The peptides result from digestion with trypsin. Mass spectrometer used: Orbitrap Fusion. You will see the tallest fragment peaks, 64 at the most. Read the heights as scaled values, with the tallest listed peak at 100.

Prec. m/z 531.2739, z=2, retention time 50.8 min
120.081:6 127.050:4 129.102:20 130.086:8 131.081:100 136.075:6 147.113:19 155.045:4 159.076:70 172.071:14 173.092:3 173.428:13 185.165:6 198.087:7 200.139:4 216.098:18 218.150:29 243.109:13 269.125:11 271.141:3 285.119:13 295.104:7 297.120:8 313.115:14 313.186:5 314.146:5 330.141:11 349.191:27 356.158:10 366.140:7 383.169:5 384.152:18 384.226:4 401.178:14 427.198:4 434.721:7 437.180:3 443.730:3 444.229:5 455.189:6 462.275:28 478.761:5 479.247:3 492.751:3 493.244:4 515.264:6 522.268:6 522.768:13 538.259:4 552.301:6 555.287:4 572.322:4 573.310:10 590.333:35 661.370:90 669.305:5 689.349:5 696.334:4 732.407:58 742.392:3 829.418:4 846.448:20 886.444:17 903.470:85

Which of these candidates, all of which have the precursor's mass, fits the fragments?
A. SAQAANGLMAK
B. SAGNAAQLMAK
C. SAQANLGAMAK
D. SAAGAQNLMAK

Option B, SAGNAAQLMAK.

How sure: very high, 99%
Peak labels: 129.10 [y1-H2O], 130.09 [y1-NH3], 131.08 [a2], 147.11 [y1], 159.08 [b2], 172.07 [int(GN)], 198.09 [b3-H2O], 200.14 [y2-H2O], 216.10 [b3], 218.15 [y2], 243.11 [int(AGN)], 271.14 [int(AAQ)], 313.12 [b4-NH3], 313.19 [int(AQL)], 314.15 [int(AGNA)], 330.14 [b4], 349.19 [y3], 383.17 [b5-H2O], 384.15 [b5-NH3], 384.23 [int(AAQL)], 401.18 [b5], 443.73 [y9-NH3^2], 444.23 [int(AQLM)], 455.19 [b6-NH3], 462.28 [y4], 479.25 [y10-NH3^2], 522.27 [parent-H2O^2], 573.31 [y5-NH3], 590.33 [y5], 661.37 [y6], 696.33 [b8-NH3], 732.41 [y7], 829.42 [y8-NH3], 846.45 [y8], 886.44 [y9-NH3], 903.47 [y9]